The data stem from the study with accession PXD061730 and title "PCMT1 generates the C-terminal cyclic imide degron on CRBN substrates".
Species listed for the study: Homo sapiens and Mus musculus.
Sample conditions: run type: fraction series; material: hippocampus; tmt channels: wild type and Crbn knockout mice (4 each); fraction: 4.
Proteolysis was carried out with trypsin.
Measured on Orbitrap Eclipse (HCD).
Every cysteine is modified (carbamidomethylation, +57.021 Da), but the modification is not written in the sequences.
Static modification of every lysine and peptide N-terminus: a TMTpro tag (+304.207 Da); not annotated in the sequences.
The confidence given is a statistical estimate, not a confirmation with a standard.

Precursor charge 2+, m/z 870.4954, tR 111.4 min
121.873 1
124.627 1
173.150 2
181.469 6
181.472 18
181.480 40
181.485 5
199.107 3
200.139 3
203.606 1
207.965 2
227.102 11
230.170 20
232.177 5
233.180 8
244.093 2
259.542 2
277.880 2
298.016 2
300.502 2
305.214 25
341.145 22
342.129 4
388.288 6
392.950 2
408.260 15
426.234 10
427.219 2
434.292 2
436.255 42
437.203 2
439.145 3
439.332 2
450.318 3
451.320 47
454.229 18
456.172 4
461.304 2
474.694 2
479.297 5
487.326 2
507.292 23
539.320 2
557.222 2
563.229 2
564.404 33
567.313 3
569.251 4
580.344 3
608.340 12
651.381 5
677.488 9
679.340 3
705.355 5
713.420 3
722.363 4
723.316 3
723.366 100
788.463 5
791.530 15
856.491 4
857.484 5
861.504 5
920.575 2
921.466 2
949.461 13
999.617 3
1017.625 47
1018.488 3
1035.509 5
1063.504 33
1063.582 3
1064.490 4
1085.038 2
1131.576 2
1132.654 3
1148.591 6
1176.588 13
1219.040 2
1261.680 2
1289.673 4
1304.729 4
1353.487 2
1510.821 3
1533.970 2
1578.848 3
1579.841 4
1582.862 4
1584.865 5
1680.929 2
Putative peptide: MATDPENIIK - firm
PTMs: only the fixed ones | Formula: C64[13C]14H132N14[15N]4O23S | Calculated mass: 1738.9785 Da | Error: -1.3 ppm | Share of listed intensity explained: 69% | Bonds covered: 9 of 9 | Residues whose order the peaks leave open: none
Ions assigned: [(199.107, "internal PE-CO"), (227.102, "internal PE"), (244.093, "internal EN"), (305.214, "cleaved tag"), (341.145, "internal PEN"), (342.129, "internal DPE"), (408.260, "a1+"), (434.292, "y1-NH3+"), (436.255, "b1+"), (451.320, "y1+"), (454.229, "internal PENI"), (456.172, "internal DPEN"), (479.297, "a2+"), (507.292, "b2+"), (564.404, "y2+"), (567.313, "internal PENII"), (580.344, "a3+"), (608.340, "b3+"), (677.488, "y3+"), (705.355, "b4-H2O+"), (723.366, "b4+"), (791.530, "y4+"), (920.575, "y5+"), (921.466, "a6+"), (949.461, "b6+"), (999.617, "y6-H2O+"), (1017.625, "y6+"), (1035.509, "a7+"), (1063.504, "b7+"), (1132.654, "y7+"), (1148.591, "a8+"), (1176.588, "b8+"), (1261.680, "a9+"), (1289.673, "b9+"), (1304.729, "y9+")]